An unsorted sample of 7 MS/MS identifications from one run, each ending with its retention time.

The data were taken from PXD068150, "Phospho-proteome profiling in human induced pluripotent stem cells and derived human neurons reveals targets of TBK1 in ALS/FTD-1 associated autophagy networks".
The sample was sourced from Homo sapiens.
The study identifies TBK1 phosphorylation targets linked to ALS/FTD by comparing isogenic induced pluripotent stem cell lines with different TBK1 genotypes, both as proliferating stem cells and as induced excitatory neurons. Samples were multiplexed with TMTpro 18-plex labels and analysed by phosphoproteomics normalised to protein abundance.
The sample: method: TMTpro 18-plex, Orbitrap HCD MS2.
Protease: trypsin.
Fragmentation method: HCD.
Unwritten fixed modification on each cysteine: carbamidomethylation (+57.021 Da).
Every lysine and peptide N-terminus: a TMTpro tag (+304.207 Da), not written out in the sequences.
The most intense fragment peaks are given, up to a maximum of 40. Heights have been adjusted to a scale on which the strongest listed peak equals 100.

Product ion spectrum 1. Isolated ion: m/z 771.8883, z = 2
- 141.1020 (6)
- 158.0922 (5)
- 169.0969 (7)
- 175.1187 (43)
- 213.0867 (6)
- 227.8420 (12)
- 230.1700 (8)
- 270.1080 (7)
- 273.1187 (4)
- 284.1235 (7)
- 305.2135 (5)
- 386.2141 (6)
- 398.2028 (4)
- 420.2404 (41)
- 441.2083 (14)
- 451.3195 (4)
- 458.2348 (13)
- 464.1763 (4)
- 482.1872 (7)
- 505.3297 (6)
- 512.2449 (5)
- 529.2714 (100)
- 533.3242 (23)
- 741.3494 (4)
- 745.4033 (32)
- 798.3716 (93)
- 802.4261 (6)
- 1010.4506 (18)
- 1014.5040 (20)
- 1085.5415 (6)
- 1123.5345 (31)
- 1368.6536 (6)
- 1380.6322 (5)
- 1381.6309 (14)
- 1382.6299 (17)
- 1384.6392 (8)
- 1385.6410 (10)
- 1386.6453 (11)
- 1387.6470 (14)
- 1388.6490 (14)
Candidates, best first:
1. DLPDGPDAPADR [confident]
Matched peaks:
- y1 +R, 175.1187
- y4 +PAD, 458.2348
- y5 +A, 529.2714
- y7 +PD, 741.3494
- y8 +G, 798.3716
- y10 +PD, 1010.4506
- y11 +L, 1123.5345
- b1 +D, 420.2404
- b2 +L, 533.3242
- b4 +PD, 745.4033
- b5 +G, 802.4261
- b7 +PD, 1014.5040
- b8 +A, 1085.5415
- b11 +PAD, 1368.6536
- y1-NH3, 158.0922
- y2-NH3, 273.1187
- y4-NH3, 441.2083
- y5-NH3, 512.2449
- a2, 505.3297
- internal AP-CO, 141.1020
- internal AP, 169.0969
- internal PD, 213.0867
- internal PDG, 270.1080
- internal PDA, 284.1235
- internal PDGPD, 482.1872
- cleaved tag, 305.2135
RT (min): 113.0

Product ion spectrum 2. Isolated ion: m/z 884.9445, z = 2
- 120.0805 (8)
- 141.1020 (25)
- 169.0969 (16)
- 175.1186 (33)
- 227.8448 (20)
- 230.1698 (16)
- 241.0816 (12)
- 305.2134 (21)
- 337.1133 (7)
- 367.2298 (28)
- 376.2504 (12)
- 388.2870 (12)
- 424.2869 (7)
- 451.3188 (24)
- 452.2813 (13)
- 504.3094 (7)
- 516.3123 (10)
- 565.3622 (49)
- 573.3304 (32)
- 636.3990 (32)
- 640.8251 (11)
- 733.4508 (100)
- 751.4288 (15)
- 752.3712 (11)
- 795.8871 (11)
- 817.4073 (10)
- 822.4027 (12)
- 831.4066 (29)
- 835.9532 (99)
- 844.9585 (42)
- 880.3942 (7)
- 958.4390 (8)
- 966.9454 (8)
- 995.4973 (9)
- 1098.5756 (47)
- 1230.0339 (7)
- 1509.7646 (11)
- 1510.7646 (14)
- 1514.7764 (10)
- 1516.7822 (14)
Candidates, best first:
1. AQS[Phospho]PGAVEEILDR [confident]
Matched peaks:
- y1 +R, 175.1186
- y4 +ILD, 516.3123
- y10, 1098.5756
- b1 +A, 376.2504
- b2 +Q, 504.3094
- b3-H3PO4, 573.3304
- parent-H3PO4 2+, 835.9532
- cleaved tag, 305.2134
RT (min): 172.2

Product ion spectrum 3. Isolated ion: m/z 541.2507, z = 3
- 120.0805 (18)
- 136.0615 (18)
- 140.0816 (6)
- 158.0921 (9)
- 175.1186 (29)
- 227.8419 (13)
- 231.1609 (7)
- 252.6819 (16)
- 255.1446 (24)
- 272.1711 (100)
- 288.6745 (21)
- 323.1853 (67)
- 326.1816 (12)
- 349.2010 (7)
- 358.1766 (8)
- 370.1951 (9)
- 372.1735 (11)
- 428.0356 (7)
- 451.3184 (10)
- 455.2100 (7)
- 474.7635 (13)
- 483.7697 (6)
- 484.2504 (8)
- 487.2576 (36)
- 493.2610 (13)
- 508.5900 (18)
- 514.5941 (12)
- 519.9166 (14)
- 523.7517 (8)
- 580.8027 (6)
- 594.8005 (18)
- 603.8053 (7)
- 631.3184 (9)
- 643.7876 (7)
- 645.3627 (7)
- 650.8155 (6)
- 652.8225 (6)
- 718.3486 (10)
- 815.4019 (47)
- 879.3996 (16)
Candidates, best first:
1. RDS[Phospho]PSFM[Oxidation]EPR [confident]
Matched peaks:
- y1 +R, 175.1186
- y2 +P, 272.1711
- y7, 879.3996
- b1 2+ +R, 231.1609
- b2 2+ +D, 288.6745
- b3 2+ +S[Phospho], 372.1735
- y1-NH3, 158.0921
- y2-NH3, 255.1446
- y4-CH4SO, 484.2504
- y5-CH4SO, 631.3184
- y6-CH4SO, 718.3486
- y7-CH4SO, 815.4019
- b3-H3PO4, 645.3627
- b3-H3PO4 2+, 323.1853
- b5-H2O 2+, 455.2100
- parent-H3PO4 3+, 508.5900
- parent-CH4SO 3+, 519.9166
- Imm-F, 120.0805
RT (min): 94.2

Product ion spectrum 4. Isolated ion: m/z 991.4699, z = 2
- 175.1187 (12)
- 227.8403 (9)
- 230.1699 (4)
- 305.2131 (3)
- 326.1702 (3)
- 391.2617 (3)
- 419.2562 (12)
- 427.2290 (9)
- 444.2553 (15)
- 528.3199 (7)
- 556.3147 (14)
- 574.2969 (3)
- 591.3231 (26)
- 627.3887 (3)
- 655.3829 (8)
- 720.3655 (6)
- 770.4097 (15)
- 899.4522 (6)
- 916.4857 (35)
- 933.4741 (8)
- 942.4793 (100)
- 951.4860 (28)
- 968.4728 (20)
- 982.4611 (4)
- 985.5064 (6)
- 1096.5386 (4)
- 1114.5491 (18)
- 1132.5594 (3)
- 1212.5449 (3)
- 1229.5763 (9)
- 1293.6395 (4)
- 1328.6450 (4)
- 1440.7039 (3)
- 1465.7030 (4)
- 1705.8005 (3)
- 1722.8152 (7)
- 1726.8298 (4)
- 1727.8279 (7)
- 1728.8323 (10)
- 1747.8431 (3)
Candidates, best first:
1. NHVDES[Phospho]PVEFPATR [confident]
Matched peaks:
- y1 +R, 175.1187
- y4 +PAT, 444.2553
- y5 +F, 591.3231
- y6 +E, 720.3655
- y8 +PV, 916.4857
- b1 +N, 419.2562
- b2 +H, 556.3147
- b3 +V, 655.3829
- b4 +D, 770.4097
- b5 +E, 899.4522
- y4-NH3, 427.2290
- y5-NH3, 574.2969
- y9-H3PO4, 985.5064
- y10-H3PO4, 1114.5491
- y11-H3PO4, 1229.5763
- y12-H3PO4, 1328.6450
- y13-H3PO4, 1465.7030
- b6-H3PO4, 968.4728
- b9-H3PO4, 1293.6395
- b10-H3PO4, 1440.7039
- a1, 391.2617
- a2, 528.3199
- a3, 627.3887
- parent-H3PO4 2+, 942.4793
- parent-H2O 2+, 982.4611
- internal PVE, 326.1702
- cleaved tag, 305.2131
RT (min): 121.4

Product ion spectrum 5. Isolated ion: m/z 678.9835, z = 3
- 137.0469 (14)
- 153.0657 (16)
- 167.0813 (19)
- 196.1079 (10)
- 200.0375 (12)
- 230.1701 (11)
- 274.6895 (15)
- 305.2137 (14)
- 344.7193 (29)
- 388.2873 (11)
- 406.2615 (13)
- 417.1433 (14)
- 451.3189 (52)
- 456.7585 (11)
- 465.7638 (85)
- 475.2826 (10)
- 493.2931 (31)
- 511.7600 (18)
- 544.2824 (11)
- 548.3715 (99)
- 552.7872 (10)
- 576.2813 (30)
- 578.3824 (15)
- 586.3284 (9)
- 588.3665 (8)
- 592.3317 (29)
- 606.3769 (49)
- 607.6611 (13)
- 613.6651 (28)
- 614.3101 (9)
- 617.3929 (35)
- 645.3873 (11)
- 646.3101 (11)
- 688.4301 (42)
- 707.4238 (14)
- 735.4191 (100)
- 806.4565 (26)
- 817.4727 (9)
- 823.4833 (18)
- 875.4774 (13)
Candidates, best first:
1. TSLEAS[Phospho]M[Oxidation]EAS[Phospho]PK [confident]
Matched peaks:
- y1 +K, 451.3189
- y2 +P, 548.3715
- y2 2+, 274.6895
- b1 +T, 406.2615
- b2 +S, 493.2931
- b3 +L, 606.3769
- b4 +E, 735.4191
- b5 +A, 806.4565
- y3-H3PO4, 617.3929
- y4-H3PO4, 688.4301
- y4-H3PO4 2+, 344.7193
- y5-H3PO4, 817.4727
- b2-H2O, 475.2826
- b3-H2O, 588.3665
- b6-H3PO4, 875.4774
- a3, 578.3824
- a4, 707.4238
- cleaved tag, 305.2137
RT (min): 142.3

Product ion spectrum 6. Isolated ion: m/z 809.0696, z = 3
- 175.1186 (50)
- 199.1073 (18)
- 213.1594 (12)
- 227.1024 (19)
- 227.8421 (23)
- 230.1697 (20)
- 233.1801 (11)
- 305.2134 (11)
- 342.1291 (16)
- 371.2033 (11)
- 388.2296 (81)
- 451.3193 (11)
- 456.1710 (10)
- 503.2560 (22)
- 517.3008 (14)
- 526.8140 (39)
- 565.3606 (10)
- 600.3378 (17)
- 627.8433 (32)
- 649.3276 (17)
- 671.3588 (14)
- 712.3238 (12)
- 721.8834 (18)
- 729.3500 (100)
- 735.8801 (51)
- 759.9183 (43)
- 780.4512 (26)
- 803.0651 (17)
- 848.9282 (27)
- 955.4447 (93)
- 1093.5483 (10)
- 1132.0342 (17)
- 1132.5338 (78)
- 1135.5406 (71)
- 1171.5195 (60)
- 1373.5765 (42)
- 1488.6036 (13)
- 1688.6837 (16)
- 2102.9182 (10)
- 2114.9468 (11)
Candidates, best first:
1. KAEDSDSEPEPEDNVR [confident]
Matched peaks:
- y1 +R, 175.1186
- y3 +NV, 388.2296
- y4 +D, 503.2560
- y6 +PE, 729.3500
- y8 +PE, 955.4447
- y10 +SE, 1171.5195
- y12 +SD, 1373.5765
- y13 +D, 1488.6036
- y15 +AE, 1688.6837
- b4 2+, 526.8140
- b6 2+ +SD, 627.8433
- b7 2+ +S, 671.3588
- b8 2+ +E, 735.8801
- b10 2+ +PE, 848.9282
- y3-NH3, 371.2033
- y6-NH3, 712.3238
- parent-H2O 3+, 803.0651
- internal EP-CO, 199.1073
- internal EP, 227.1024
- internal PED, 342.1291
- internal PEDN, 456.1710
- cleaved tag, 305.2134
RT (min): 94.1

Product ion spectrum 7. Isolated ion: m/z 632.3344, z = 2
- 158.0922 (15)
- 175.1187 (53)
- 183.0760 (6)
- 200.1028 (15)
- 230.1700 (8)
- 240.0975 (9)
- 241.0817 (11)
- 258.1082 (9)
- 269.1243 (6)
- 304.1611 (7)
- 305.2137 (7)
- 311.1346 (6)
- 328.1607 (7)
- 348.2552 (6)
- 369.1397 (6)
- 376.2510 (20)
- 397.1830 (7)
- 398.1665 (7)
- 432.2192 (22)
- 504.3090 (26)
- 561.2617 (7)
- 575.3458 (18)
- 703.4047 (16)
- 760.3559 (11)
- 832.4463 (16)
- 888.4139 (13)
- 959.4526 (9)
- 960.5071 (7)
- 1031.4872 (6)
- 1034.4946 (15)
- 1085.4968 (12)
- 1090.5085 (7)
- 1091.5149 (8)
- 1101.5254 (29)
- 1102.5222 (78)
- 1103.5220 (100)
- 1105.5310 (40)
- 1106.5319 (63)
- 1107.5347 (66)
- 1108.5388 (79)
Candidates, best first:
1. AQAQEQER [confident]
Matched peaks:
- y1 +R, 175.1187
- y2 +E, 304.1611
- y3 +Q, 432.2192
- y4 +E, 561.2617
- y6 +AQ, 760.3559
- y7 +Q, 888.4139
- b1 +A, 376.2510
- b2 +Q, 504.3090
- b3 +A, 575.3458
- b4 +Q, 703.4047
- b5 +E, 832.4463
- b6 +Q, 960.5071
- y1-NH3, 158.0922
- a1, 348.2552
- internal QAQ, 328.1607
- cleaved tag, 305.2137
RT (min): 60.4